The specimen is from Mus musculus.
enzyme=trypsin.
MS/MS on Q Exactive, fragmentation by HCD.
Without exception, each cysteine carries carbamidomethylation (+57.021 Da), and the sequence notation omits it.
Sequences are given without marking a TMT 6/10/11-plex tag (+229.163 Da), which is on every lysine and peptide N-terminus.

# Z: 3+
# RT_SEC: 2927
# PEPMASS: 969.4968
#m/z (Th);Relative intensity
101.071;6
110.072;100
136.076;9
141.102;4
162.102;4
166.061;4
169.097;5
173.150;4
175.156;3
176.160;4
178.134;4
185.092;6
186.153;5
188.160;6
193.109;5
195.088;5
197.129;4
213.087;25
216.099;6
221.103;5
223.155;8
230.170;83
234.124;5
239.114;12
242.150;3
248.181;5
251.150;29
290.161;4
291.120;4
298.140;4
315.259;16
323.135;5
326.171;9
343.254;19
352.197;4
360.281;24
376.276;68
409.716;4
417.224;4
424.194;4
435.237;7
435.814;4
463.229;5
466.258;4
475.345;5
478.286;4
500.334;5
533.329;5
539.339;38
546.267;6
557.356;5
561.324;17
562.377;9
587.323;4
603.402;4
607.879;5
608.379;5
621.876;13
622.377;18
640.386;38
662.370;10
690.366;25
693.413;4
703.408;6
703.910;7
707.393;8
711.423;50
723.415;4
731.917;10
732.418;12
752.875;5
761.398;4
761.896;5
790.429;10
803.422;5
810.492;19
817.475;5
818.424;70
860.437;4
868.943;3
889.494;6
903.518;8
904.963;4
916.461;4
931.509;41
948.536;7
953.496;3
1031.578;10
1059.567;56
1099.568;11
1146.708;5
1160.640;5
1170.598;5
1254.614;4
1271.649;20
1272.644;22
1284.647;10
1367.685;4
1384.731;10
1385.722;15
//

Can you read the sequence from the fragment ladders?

For the precursor at m/z 969.4968 in charge state 3+, the neutral mass is 2905.469 Da.

We read the y series from the C-terminus, starting from water plus a proton (19.018):
y1 376.276: +357.258 = K(+229.16)
y2 539.339: +163.063 = Y
y3 640.386: +101.047 = T
y4 711.423: +71.037 = A
y5 810.492: +99.069 = V
y7 1099.568: +289.076 = a gap that may be C(+57.02) + E (this step gives no order)
y8 1170.598: +71.030 = A
y9 1284.647: +114.049 = N
From the final y ion to the full peptide (MH+): 1621.83 = an unresolved gap

b ladder, read from the N-terminal end, beginning with a proton (1.007):
b1 343.254: +342.247 = L/I with the terminal +229.16
b? 561.324: +218.070 = a gap that may be A + M(+15.99), or M + S (this step gives no order)
b? 690.366: +129.042 = E
b? 818.424: +128.058 = Q
b? 931.509: +113.085 = L/I
b? 1059.567: +128.058 = Q
b? 1271.649: +212.082 = a gap that may be D + P (this step gives no order)
b? 1384.731: +113.082 = L/I

The complement of y 1284.647 lies 238.11 from b 1384.731: a gap that may be H + T (this step gives no order)

The steps fix L{218.070}EQLQ{212.082}L{238.11}NA{289.076}VATYK, where a mass stands for residues that they leave open. Any L could be I.

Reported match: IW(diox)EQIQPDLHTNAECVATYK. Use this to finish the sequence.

218.070: W(diox), 218.069 by calculation
212.082: PD, 212.080 by calculation
238.11: HT, 238.107 by calculation
289.076: EC(cam), 289.073 by calculation
Total: 2905.469 Da calculated, 2905.469 Da from the precursor.

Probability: 0.90
Ions assigned: 101.071 immonium Q; 110.072 immonium H; 136.076 immonium Y; 185.092 internal PD-CO; 213.087 internal PD; 216.099 internal TN; 221.103 internal HT-H2O; 223.155 internal LH-CO; 230.170 intact tag; 239.114 internal HT; 242.150 internal QI; 251.150 internal LH; 315.259 a1; 326.171 internal PDL; 343.254 b1; 352.197 internal LHT; 376.276 y1; 424.194 internal HTNA; 463.229 internal PDLH; 533.329 a2; 539.339 y2; 561.324 b2; 622.377 y3-H2O; 640.386 y3; 662.370 a3; 690.366 b3; 693.413 y4-H2O; 711.423 y4; 761.398 b10^2+; 761.896 b10^2+ isotope; 790.429 a4; 810.492 y5; 818.424 b4; 860.437 b12-NH3^2+; 868.943 b12^2+; 903.518 a5; 931.509 b5; 953.496 y6-NH3; 1031.578 a6; 1059.567 b6; 1099.568 y7; 1170.598 y8; 1254.614 b8-NH3; 1271.649 b8; 1272.644 b8 isotope; 1284.647 y9; 1384.731 b9